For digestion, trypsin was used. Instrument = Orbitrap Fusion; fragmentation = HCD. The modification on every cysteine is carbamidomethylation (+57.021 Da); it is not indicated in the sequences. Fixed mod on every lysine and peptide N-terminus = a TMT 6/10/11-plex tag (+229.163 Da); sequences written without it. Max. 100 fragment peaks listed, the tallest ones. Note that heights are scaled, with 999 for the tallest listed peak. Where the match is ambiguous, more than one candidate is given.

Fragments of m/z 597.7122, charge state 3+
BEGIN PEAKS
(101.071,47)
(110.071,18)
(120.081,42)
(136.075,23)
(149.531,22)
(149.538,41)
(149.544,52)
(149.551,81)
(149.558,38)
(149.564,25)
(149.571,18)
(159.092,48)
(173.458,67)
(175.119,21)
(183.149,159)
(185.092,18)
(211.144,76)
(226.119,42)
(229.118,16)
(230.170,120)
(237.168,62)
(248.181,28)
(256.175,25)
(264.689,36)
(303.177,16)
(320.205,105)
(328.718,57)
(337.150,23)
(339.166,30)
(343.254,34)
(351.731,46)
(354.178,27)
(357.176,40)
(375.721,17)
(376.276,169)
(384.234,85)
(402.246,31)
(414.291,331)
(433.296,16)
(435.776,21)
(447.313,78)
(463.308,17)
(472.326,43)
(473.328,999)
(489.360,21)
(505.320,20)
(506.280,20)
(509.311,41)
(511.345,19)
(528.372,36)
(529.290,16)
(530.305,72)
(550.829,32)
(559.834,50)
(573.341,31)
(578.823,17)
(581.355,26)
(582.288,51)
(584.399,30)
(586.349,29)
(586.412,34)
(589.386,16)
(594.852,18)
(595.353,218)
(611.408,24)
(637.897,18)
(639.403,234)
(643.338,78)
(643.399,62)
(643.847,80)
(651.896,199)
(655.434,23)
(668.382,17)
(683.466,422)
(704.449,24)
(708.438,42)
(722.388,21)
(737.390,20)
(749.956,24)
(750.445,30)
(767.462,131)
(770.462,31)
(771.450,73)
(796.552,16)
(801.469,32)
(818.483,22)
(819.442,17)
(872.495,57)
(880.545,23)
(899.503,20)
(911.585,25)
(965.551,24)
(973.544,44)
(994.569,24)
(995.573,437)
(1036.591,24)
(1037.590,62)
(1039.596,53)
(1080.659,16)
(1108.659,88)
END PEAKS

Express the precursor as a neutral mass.
1790.115 Da. Working: subtract the proton mass 1.00728 from the m/z, then multiply by 3.

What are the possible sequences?
LAPQQLDIPIPK [near certain, 99%]

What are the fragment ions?
101.07 imm(Q)
183.15 internal IP-CO
211.14 internal IP
226.12 internal PQ
229.12 internal LD
230.17 tag ion
237.17 y2^2
343.25 b1
354.18 internal PQQ
357.18 internal QLD
376.28 y1
414.29 b2
473.33 y2
511.35 b3
582.29 internal PQQLD
586.41 y3
611.41 a4
639.40 b4
683.47 y4
767.46 b5
796.55 y5
880.55 b6
911.59 y6
995.57 b7
1080.66 a8
1108.66 b8